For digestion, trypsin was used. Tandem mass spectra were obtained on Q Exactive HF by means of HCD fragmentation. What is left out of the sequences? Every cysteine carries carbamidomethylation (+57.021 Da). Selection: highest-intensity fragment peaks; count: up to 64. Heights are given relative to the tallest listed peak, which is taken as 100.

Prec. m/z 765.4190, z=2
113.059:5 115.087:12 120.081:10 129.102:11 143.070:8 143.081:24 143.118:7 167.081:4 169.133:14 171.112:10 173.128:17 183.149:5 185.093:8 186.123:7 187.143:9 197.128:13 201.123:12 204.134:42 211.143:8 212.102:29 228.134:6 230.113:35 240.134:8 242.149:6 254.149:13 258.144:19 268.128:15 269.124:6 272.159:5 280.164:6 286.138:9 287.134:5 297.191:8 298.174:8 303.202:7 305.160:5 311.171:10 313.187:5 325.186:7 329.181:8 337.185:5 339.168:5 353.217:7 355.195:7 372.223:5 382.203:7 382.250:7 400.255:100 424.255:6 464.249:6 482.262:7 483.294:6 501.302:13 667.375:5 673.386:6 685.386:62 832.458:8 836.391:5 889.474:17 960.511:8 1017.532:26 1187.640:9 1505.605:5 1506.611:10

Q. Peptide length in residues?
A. It contains 17 residues.

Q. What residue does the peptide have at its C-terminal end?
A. Residue: lysine (K).

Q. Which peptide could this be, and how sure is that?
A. AASLGLGAGFPSTPVGK
Conf.: 0.99

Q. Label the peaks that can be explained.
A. 115.087 is a2, 120.081 is imm(F), 129.102 is y1-H2O, 143.081 is b2, 143.118 is LG-CO internal, 167.081 is PS-H2O internal, 169.133 is PV-CO internal, 171.112 is LG internal, 173.128 is SL-CO internal, 185.093 is PS internal, 186.123 is y2-H2O, 197.128 is PV internal, 201.123 is SL internal, 204.134 is y2, 212.102 is b3-H2O, 228.134 is GLG internal, 230.113 is b3, 240.134 is SLG-H2O internal, 242.149 is LGA internal, 254.149 is PVG internal, 258.144 is SLG internal, 268.128 is PST-H2O internal, 272.159 is ASL internal, 280.164 is TPV-H2O internal, 286.138 is PST internal, 298.174 is TPV internal, 303.202 is y3, 325.186 is b4-H2O, 329.181 is ASLG internal, 355.195 is TPVG internal, 400.255 is y4, 482.262 is PSTPV internal, 483.294 is y5-H2O, 501.302 is y5, 667.375 is y7-H2O, 685.386 is y7, 832.458 is y8, 889.474 is y9, 960.511 is y10, 1017.532 is y11, 1187.640 is y13

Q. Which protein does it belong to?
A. Protein LSM14 homolog B (Lsm14b, Q8CGC4), residues 137 to 153.

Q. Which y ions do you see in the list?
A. y2, y3, y4, y5, y7, y8, y9, y10, y11 and y13.

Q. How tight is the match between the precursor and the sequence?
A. theoretical_mz=765.4197; error=-1.0 ppm.

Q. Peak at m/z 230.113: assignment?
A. The ion b3 gives the peak at m/z 230.113; it corresponds to the first 3 residues (AAS), charge 1+.